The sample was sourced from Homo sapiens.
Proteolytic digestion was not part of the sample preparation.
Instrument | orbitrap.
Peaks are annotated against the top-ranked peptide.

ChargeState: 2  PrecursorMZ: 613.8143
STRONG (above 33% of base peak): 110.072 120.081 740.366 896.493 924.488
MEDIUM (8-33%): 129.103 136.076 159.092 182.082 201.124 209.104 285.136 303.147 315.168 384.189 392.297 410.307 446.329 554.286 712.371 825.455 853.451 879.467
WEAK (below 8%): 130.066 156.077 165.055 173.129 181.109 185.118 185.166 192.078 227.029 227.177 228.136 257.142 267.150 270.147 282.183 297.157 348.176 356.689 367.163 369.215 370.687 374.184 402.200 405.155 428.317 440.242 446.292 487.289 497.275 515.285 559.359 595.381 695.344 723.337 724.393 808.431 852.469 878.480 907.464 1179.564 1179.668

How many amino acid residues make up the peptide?
It contains 9 residues.

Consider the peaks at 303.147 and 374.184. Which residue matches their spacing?
That is a gap of 71.037, so it matches alanine (A) (residue mass 71.037).

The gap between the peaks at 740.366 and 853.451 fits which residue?
The gap comes to 113.085. The residue that fits is leucine or isoleucine (L/I), residue mass 113.084.

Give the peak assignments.
303.147 [y2 +HF], 374.184 [y3 +A], 440.242 [b3 +RPW], 554.286 [b4 +N], 740.366 [b5 +W], 370.687 [b5 2+], 853.451 [b6 +I], 924.488 [b7 +A], 285.136 [y2-H2O], 723.337 [b5-NH3], 907.464 [b7-NH3], 712.371 [a5], 825.455 [a6], 896.493 [a7], 181.109 [internal-AH-CO], 209.104 [internal-AH], 110.072 [immonium H], 120.081 [immonium F], 159.092 [immonium W]

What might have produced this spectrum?
RPWNWIAHF
How sure: near certain
Close rivals: none

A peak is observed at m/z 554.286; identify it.
What appears at m/z 554.286 is b4, namely the first 4 residues (RPWN), charge 1+.